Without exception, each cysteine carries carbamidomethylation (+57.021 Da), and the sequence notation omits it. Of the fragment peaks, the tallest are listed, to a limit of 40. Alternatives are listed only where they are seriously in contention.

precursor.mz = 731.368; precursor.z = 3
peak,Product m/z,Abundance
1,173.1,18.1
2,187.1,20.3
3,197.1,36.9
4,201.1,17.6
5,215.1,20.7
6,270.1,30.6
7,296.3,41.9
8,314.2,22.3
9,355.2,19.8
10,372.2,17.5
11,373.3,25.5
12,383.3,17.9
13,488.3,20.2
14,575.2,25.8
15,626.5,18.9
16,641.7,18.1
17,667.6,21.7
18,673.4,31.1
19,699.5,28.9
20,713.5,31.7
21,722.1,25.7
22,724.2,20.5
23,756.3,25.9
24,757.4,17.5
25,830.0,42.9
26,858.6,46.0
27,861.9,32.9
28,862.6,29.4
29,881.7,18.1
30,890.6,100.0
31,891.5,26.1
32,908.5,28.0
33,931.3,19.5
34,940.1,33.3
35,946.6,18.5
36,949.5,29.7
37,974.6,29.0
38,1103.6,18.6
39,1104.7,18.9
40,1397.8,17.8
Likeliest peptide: ITVVGPDIDDAM(+15.99)FEGKDVVR
Confidence: firm
Also possible: none found
Modified residues: oxidation on M12
Formula: C95H154N24O33S
Intensity explained: 51%
Bond coverage: 11 of 19
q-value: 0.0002
Measured neutral mass: 2191.082 Da
Residues whose order the peaks leave open: I1-T2, P6-D7, D10-M12, F13-E14, G15-K16, V18-R20
Annotated peaks: 373.3 y3, 488.3 y4, 673.4 y6, 949.5 y8, 641.7 y11^2+, 1397.8 y12, 699.5 y12^2+, 756.3 y13^2+, 861.9 y15^2+, 890.6 y16^2+, 940.1 y17^2+, 215.1 b2, 314.2 b3, 355.2 y3-H2O, 197.1 b2-H2O, 296.3 b3-H2O, 187.1 a2 or y3^2+, 575.2 y15^3+ or y10-H2O^2+

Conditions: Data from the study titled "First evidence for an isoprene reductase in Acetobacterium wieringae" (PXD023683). Recorded for this sample: organism: enrichment culture (Acetobacterium wieringae and Comamonas sp.); material: cells; medium: H2/bicarbonate minimal medium; treatment: isoprene; time: 10 days. Protein cleavage by trypsin. Instrument and fragmentation method: Orbitrap Fusion Lumos, HCD. The fragment scans are low resolution (about ±0.5 m/z).